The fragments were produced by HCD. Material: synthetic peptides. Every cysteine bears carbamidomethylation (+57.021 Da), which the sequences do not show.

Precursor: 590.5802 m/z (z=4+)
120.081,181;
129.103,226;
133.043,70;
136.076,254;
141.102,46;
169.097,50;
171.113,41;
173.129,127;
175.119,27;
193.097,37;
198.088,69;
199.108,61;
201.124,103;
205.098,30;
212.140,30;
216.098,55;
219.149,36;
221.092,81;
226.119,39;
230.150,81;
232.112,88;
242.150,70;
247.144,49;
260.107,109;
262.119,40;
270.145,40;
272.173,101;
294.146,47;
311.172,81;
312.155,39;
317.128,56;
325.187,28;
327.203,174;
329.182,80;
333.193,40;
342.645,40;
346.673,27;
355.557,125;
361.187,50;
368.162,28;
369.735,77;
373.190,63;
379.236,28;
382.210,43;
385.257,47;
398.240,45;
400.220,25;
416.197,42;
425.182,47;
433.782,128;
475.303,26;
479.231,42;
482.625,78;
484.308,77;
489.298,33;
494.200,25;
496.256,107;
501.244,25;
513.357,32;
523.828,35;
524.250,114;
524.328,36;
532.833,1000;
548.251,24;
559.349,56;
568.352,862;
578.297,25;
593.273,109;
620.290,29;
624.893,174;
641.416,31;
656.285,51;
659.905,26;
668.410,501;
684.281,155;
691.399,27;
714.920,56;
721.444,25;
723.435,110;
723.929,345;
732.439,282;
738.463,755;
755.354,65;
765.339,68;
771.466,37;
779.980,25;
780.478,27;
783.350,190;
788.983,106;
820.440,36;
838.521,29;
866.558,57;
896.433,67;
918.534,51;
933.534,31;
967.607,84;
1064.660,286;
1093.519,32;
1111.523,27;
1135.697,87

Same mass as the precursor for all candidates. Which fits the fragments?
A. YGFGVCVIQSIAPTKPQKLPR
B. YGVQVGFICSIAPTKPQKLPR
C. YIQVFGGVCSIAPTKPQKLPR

Best fit: A
b and y ions matched to peaks: 32 for A, 21 for B and 20 for C.

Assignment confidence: 99%
Peak identities: 120.081 Imm-F, 133.043 Imm-C(cam), 136.076 Imm-Y, 141.102 int AP-CO, 169.097 int AP, 171.113 int PT-CO, 173.129 int SI-CO, 175.119 y1, 193.097 a2, 198.088 int QS-H2O, 199.108 int PT, 201.124 int SI, 205.098 int GF, 212.140 int TK-H2O, 216.098 int QS, 221.092 b2, 226.119 int PQ, 230.150 int TK, 232.112 int VC-CO, 242.150 int IQ, 260.107 int VC, 262.119 int GFG, 270.145 int APT, 272.173 y2, 311.172 int IQS-H2O, 317.128 int GVC, 327.203 int PTK, 329.182 int IQS, 355.557 y9 3+, 361.187 int GFGV, 368.162 b3, 369.735 y6 2+, 373.190 int CVI, 379.236 y10 3+, 385.257 y3, 398.240 int APTK, 400.220 int QSIA, 416.197 int GVCV, 425.182 b4, 433.782 y7 2+, 475.303 y8-H2O 2+, 484.308 y8 2+, 496.256 a5, 513.357 y4, 523.828 y9-H2O 2+, 524.250 b5, 524.328 y9-H2O 2+ iso1, 532.833 y9 2+, 559.349 y15 3+, 568.352 y10 2+, 624.893 y11 2+, 641.416 y5, 656.285 a6, 668.410 y12 2+, 684.281 b6, 723.435 y13-H2O 2+, 723.929 y13-NH3 2+, 732.439 y13 2+, 738.463 y6, 755.354 a7, 765.339 b7-H2O, 779.980 y14-H2O 2+, 780.478 y14-H2O 2+ iso1, 783.350 b7, 788.983 y14 2+, 838.521 y15 2+, 866.558 y7, 896.433 b8, 918.534 y16 2+, 967.607 y8, 1064.660 y9, 1093.519 b10-H2O, 1111.523 b10, 1135.697 y10